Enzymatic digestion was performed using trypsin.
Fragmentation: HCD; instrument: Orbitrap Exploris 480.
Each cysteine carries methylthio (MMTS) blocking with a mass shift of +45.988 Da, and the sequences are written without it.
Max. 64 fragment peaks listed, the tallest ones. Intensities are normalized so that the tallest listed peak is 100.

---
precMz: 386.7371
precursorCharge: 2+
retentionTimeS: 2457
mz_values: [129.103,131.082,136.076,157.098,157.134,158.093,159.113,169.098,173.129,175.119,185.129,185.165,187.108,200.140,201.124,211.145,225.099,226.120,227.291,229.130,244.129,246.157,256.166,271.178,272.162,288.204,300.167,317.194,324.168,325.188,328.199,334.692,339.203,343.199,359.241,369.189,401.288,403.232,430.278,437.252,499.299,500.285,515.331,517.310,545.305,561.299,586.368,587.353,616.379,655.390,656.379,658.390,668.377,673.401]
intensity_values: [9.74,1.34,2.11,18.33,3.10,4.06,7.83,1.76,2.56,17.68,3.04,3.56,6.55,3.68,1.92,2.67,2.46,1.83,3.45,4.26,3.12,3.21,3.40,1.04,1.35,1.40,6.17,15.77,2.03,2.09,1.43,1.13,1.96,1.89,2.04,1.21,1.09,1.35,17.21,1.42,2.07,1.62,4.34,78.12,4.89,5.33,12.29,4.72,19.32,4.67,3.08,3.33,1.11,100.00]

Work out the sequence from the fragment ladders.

A precursor at m/z 386.7371 with charge 2+ means a neutral mass of 771.460 Da.

y series, read from the C-terminus, beginning at water plus a proton (19.018):
y1 175.119: +156.101 = R
y2 246.157: +71.038 = A
y3 317.194: +71.037 = A
y4 430.278: +113.084 = L/I
y5 517.310: +87.032 = S
y6 616.379: +99.069 = V
y7 673.401: +57.022 = G
Step from the last y ion to MH+: 99.07 = V

From the N-terminus, the b series, with one proton (1.007) as its origin:
b? 157.098: +156.091 = a gap (could be R, or G + V, in either order)
b? 256.166: +99.068 = V
b? 343.199: +87.033 = S

We match the spectrum to VGVSIAAR, calculated mass 771.460 Da. The mass differences alone cannot distinguish L from I.

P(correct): 99%
Assigned peaks:
- 175.12: y1
- 246.16: y2
- 317.19: y3
- 430.28: y4
- 517.31: y5
- 616.38: y6
- 673.40: y7
- 157.10: b2
- 256.17: b3
- 343.20: b4
- 158.09: y1-17
- 229.13: y2-17
- 300.17: y3-17
- 499.30: y5-18
- 500.29: y5-17
- 655.39: y7-18
- 656.38: y7-17
- 328.20: y7-18(2+)
- 325.19: b4-18
- 129.10: a2
- 157.13: internal-IA-28
- 159.11: internal-VS-28
- 169.10: internal-VS-18
- 173.13: internal-SI-28
- 185.13: internal-IA
- 187.11: internal-VS
- 201.12: internal-SI
- 226.12: internal-GVS-18
- 244.13: internal-GVS
- 272.16: internal-SIA